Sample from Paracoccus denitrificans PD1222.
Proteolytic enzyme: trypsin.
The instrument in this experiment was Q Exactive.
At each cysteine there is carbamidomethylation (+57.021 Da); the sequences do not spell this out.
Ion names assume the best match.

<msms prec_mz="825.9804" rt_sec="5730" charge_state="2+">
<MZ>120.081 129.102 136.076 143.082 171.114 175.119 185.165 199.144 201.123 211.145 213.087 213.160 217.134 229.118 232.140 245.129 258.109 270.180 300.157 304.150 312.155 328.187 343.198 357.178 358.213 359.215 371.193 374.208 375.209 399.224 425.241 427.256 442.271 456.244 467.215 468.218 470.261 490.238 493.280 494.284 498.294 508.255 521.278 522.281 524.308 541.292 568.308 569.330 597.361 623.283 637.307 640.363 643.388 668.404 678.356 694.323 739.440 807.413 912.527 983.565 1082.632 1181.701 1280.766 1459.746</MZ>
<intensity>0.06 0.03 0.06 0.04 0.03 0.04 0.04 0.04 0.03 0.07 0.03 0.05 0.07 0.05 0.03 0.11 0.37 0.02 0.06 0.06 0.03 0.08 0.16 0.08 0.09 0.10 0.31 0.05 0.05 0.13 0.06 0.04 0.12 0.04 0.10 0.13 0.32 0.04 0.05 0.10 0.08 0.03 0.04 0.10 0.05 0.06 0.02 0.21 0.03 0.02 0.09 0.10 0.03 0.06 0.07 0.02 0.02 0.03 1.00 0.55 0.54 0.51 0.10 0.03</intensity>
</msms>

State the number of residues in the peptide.
Number of residues: 17.

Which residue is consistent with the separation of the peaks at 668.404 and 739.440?
Spacing 71.036 -> alanine (A), residue mass 71.037.

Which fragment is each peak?
143.082 -> b2, 171.114 -> int. VA, 175.119 -> y1, 185.165 -> int. LV-28, 199.144 -> int. VV, 201.123 -> int. DL-28, 213.160 -> int. LV, 229.118 -> int. DL, 232.140 -> y2, 258.109 -> b3, 270.180 -> int. VVA, 300.157 -> int. ADL, 328.187 -> int. DLV, 343.198 -> a4, 371.193 -> b4, 399.224 -> int. ADLV, 427.256 -> int. DLVV, 470.261 -> b5, 568.308 -> int. PATANL, 569.330 -> b6, 643.388 -> y6, 668.404 -> b7, 739.440 -> b8, 912.527 -> y9, 983.565 -> y10, 1082.632 -> y11, 1181.701 -> y12, 1280.766 -> y13

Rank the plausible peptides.
AADLVVVAPATANLLGR (confidence 99%)